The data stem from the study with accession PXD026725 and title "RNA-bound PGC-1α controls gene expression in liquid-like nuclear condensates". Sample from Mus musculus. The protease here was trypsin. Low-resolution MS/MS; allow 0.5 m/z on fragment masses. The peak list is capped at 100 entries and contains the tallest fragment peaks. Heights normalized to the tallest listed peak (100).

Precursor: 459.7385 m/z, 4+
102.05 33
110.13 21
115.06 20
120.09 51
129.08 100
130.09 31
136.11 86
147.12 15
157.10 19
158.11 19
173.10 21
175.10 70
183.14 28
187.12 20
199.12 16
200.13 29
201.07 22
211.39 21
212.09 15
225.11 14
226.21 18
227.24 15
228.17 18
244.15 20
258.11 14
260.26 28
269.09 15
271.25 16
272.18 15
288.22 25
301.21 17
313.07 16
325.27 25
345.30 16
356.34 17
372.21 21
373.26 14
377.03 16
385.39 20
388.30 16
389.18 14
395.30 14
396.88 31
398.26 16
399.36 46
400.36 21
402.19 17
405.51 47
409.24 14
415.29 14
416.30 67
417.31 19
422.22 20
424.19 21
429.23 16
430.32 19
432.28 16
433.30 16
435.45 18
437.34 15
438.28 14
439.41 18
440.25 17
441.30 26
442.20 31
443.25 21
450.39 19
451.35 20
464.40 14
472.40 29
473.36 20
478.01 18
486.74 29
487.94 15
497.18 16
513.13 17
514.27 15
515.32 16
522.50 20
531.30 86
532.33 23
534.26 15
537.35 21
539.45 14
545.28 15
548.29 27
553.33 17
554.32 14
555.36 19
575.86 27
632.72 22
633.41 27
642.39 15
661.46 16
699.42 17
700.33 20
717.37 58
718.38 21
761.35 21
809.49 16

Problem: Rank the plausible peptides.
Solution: KKPLNIDYM[+15.9949]GEDQLR
Reliability: 99%

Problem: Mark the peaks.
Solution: y1 (175.10) | y2 (288.22) | y3 (416.30) | y4 (531.30) | y6 (717.37) | b2 2+ (129.08) | b7 (809.49) | b7 2+ (405.51) | y1-H2O (157.10) | y3-H2O (398.26) | y6-NH3 (700.33) | imm Y (136.11) | y3 iso1 (417.31) | y4 iso1 (532.33) | y6 iso1 (718.38)